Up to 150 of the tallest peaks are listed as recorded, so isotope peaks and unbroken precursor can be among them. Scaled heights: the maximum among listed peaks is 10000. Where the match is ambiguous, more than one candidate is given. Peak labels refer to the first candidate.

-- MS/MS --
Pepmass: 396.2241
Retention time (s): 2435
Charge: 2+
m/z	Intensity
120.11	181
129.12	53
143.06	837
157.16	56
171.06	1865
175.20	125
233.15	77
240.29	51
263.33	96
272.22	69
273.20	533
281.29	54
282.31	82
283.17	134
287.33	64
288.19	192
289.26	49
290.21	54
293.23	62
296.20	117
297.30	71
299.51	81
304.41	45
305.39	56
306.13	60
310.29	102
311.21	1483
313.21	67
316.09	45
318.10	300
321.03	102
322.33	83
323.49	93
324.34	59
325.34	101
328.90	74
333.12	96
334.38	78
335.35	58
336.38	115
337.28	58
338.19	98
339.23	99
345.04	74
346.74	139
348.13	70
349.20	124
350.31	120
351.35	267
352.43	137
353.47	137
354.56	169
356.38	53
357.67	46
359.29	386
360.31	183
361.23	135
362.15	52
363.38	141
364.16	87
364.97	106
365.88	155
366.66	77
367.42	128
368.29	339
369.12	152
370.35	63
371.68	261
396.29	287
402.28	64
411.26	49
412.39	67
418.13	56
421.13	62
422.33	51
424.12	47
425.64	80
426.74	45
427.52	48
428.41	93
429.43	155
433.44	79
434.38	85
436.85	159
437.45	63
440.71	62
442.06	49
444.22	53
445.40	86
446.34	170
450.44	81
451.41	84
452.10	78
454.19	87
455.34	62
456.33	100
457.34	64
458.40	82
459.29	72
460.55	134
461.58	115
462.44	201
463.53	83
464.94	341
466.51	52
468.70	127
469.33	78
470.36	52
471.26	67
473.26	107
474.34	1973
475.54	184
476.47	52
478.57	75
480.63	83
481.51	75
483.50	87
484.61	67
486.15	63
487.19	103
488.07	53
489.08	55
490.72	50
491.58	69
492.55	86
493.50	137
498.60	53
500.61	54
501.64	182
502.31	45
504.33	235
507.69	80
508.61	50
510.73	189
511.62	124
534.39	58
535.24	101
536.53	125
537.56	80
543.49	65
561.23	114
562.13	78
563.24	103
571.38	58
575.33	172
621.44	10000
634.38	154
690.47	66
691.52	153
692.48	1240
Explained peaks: y(3) +ALR 359.29; y(4) +S(+27.99) 474.34; y(5) +F 621.44; y(5) 2+ 311.21; y(6) +A 692.48; b(2) +VA 171.06; b(3) +F 318.10; b(5) +S(+27.99)A 504.33; a(2) 143.06
Match: VAFS(+27.99)ALR
Conf.: very likely
Alternative assignments: none
Molecular formula: C36H58N10O10
Theoretical neutral mass: 790.4337 Da
Matched intensity: 56%
Measured neutral mass: 790.434 Da
Stretches of unproven order: L6-R7

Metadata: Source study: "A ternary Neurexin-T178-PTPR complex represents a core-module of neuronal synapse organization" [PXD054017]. Species listed for the study: Mus musculus and Rattus norvegicus. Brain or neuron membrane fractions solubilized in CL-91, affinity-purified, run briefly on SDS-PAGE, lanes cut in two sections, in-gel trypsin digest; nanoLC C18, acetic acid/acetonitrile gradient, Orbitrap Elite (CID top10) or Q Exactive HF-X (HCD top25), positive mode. Recorded for this sample: material: brain membrane fraction; treatment: affinity purification with anti-RTN4R; method: Orbitrap Elite, CID top10. Cleavage enzyme: trypsin. MS2 resolution: low (0.5 m/z tolerance).